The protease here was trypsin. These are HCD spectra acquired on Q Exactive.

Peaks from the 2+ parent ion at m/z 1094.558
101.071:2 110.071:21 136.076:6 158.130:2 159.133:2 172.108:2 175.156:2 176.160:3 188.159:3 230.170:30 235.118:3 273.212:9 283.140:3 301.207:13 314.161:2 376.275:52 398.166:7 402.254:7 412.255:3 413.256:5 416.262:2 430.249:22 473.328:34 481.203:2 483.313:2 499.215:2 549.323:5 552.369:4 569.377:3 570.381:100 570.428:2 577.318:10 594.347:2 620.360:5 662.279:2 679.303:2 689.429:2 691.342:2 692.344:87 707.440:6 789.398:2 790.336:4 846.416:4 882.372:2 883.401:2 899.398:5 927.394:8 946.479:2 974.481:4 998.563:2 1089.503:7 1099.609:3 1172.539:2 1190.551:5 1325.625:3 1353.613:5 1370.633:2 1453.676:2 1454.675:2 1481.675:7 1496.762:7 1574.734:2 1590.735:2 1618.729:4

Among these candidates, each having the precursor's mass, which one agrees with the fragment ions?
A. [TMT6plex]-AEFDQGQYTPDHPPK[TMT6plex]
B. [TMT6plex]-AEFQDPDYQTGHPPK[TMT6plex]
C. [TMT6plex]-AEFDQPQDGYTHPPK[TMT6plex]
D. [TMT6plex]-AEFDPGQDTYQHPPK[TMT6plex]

D, namely [TMT6plex]-AEFDPGQDTYQHPPK[TMT6plex].

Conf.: very high
What each peak is: immonium Q (101.071) | immonium H (110.071) | immonium Y (136.076) | whole tag (230.170) | int(HP) (235.118) | a1 (273.212) | int(PGQ) (283.140) | b1 (301.207) | y1 (376.275) | int(DPGQ) (398.166) | a2 (402.254) | b2 (430.249) | y2 (473.328) | int(PGQDT) (499.215) | a3 (549.323) | y3-H2O (552.369) | y3 (570.381) | b3 (577.318) | int(PGQDTY) (662.279) | y4-H2O (689.429) | b4 (692.344) | y4 (707.440) | b5 (789.398) | b6 (846.416) | a7 (946.479) | b7 (974.481) | y6 (998.563) | b8 (1089.503) | y7 (1099.609) | b9-H2O (1172.539) | b9 (1190.551) | a10 (1325.625) | b10 (1353.613) | a11 (1453.676) | a11 iso1 (1454.675) | b11 (1481.675) | y11 (1496.762) | a12 (1590.735) | b12 (1618.729)